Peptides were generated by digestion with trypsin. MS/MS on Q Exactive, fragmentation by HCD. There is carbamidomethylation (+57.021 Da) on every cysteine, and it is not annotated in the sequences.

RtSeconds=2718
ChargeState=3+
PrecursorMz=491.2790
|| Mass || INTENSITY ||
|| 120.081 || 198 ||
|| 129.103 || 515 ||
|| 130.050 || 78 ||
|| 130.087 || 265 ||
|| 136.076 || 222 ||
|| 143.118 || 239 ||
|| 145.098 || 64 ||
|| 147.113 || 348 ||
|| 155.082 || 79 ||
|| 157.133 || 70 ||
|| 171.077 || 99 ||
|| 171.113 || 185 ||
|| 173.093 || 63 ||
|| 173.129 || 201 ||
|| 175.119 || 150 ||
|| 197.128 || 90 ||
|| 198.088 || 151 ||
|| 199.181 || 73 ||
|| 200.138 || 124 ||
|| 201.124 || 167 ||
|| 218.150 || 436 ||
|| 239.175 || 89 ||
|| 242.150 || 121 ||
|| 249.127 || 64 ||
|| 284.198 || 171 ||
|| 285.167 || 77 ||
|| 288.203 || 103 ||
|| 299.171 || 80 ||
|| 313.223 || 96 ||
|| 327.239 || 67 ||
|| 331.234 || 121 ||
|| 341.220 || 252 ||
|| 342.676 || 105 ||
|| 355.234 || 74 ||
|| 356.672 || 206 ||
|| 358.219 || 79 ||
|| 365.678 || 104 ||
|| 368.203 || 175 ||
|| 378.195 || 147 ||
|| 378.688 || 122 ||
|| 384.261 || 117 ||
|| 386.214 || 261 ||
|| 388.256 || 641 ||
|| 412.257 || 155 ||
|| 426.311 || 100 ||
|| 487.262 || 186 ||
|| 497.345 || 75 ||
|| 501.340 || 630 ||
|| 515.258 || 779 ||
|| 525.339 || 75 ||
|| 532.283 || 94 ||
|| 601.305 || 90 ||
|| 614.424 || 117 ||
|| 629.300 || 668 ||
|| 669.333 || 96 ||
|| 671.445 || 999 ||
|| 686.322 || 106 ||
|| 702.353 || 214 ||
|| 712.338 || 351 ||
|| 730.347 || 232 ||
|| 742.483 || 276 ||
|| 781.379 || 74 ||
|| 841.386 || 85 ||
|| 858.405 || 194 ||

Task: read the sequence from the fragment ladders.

Precursor record: m/z 491.2790 | charge 3+ | neutral mass 1470.815 Da.

The y-ion series, read from the C-terminus, with a start of 19.018 (water plus a proton):
y1 147.113: +128.095 = K
y2 218.150: +71.037 = A
y3 331.234: +113.084 = L/I
y4 388.256: +57.022 = G
y5 501.340: +113.084 = L/I
y6 614.424: +113.084 = L/I
y7 671.445: +57.021 = G
y8 742.483: +71.038 = A
The last y ion falls 729.34 short of MH+, which corresponds to residues not identified by this step

b series read N-terminus first; origin at a proton (1.007):
b ion 285.167: +284.160 = a gap that may be Q + R (this step gives no order)
b ion 386.214: +101.047 = T
b ion 515.258: +129.044 = E
b ion 629.300: +114.042 = N
b ion 730.347: +101.047 = T
b ion 858.405: +128.058 = a gap that may be Q, or A + G (this step gives no order)

These steps get as far as {284.160}TENTAGLLGLAK, leaving the gaps open. Leu and Ile weigh the same, so both are written L.

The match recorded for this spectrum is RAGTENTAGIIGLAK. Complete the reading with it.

The gap of 284.160 is RAG, calculated 284.160.
Calculated mass 1470.815 Da; observed 1470.815 Da.

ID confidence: almost certain
Fragment assignments: y1-H2O 129.103; y1-NH3 130.087; internal-GI-CO 143.118; internal-TA-CO 145.098; y1 147.113; internal-TA-H2O 155.082; internal-GI 171.113; internal-TA 173.093; y2-H2O 200.138; y2-NH3 201.124; y2 218.150; internal-AGI 242.150; b5-H2O++ 249.127; internal-GII 284.198; b3 285.167; y3-H2O 313.223; y3 331.234; internal-GIIG 341.220; internal-AGII 355.234; b7-H2O++ 356.672; a4 358.219; b7++ 365.678; b4-H2O 368.203; b4 386.214; y4 388.256; a5 487.262; y5 501.340; b5 515.258; a6 601.305; y6 614.424; b6 629.300; y7 671.445; a7 702.353; b7-H2O 712.338; b7 730.347; y8 742.483; b9-NH3 841.386; b9 858.405